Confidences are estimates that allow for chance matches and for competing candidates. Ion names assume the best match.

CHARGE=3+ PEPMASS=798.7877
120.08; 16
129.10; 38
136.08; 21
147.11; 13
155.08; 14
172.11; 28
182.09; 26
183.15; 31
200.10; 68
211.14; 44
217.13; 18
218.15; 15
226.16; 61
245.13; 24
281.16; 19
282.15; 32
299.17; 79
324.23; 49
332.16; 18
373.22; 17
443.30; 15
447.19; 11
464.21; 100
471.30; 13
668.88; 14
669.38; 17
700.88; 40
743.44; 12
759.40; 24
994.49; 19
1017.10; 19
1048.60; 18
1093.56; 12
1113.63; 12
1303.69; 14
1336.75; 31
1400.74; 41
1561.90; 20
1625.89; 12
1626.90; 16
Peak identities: no assignments
First choice: none found
Neutral mass: 2393.341 Da

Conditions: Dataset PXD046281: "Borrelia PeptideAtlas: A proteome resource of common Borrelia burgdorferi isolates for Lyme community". Origin (species): Borreliella burgdorferi. Sample details: run type: fraction series; strain: B31-5A4; extract: total proteome, high pH reversed-phase fractionation; fraction: fraction 5.